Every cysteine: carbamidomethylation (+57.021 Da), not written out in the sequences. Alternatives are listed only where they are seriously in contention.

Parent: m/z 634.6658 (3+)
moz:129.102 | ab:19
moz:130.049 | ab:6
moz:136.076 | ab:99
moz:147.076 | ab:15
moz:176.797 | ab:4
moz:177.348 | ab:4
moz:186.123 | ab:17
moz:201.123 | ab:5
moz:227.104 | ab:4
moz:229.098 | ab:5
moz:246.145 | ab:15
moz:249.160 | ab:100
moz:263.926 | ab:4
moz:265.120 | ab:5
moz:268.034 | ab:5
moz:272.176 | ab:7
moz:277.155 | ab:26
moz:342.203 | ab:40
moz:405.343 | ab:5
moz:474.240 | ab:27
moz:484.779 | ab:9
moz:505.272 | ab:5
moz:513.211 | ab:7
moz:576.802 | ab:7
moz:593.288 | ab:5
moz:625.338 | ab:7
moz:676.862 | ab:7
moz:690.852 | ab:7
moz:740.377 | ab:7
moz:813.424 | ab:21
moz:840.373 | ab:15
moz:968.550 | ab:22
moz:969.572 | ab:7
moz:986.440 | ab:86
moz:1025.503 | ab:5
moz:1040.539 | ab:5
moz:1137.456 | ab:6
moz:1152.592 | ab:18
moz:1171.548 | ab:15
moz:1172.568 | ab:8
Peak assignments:
m/z 249.160: a2
m/z 136.076: imm Y
m/z 986.440: y8
m/z 342.203: LLD internal
m/z 474.240: y4
m/z 277.155: b2
m/z 813.424: y14^2
m/z 186.123: GK internal
m/z 147.076: y1
m/z 246.145: y2
m/z 1171.548: y10
m/z 690.852: y12-NH3^2
m/z 513.211: PYDH internal
m/z 130.049: y1-NH3
m/z 505.272: b4
Shortlist: {"YLLDLLGKPYDHPMVQ": "highly likely, 90%"}
Modified residues: none; Precursor error: -0.1 ppm; Cleavages seen: 7 of 15; Taxon: Trichoplusia ni; Measured neutral mass: 1900.976 Da; Order not shown by the fragments: Y1-L2, L3-D4, G7-K8, P9-H12, P13-M14

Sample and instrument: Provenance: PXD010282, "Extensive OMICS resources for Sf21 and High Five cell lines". The study's record names Spodoptera frugiperda and Trichoplusia ni. Sample conditions: strain: High Five; material: cells; extract: tryptic peptides, high pH reversed-phase prefractionated; method: MaxQuant Andromeda peak list, HCD FTMS. Digestion enzyme: trypsin. Fragments with a clear isotope pattern were recalculated as singly charged ions.